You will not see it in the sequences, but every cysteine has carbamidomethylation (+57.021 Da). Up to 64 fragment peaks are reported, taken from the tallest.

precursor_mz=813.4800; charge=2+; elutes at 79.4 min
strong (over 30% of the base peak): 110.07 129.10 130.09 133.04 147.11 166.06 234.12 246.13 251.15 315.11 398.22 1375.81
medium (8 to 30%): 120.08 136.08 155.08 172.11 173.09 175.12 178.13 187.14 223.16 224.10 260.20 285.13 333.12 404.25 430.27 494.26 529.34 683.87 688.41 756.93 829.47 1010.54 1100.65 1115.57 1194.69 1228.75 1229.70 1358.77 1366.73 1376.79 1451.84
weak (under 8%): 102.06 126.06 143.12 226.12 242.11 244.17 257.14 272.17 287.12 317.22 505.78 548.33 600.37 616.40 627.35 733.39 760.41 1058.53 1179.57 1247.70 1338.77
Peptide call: IHFKVNRDIVSGLK, almost certain
Modifications: none
Chemical formula: C74H124N22O19
Calculated mass: 1624.9413 Da
Intensity explained: 51%
Bond coverage: 9 of 13
Observed mass: 1624.945 Da
What each peak is: 110.07 imm H, 120.08 imm F, 129.10 y1-18, 130.09 y1-17, 147.11 y1, 223.16 a2, 251.15 b2, 257.14 internal HF-28, 260.20 y2, 285.13 internal HF, 317.22 y3, 398.22 b3, 404.25 y4, 505.78 b8^2+, 616.40 y6, 683.87 b12^2+, 688.41 y12^2+, 756.93 y13^2+, 1010.54 b8, 1100.65 y10, 1228.75 y11, 1338.77 a12, 1358.77 y12-17, 1366.73 b12, 1375.81 y12

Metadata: Sampled organism(s): Homo sapiens. Sample conditions: material: peripheral blood mononuclear cells; treatment: inflammatory stimulation; extract: cytoplasmic protein fraction; method: Q Exactive, shotgun LC-MS/MS. The digesting enzyme was trypsin. Fragmentation was done with HCD.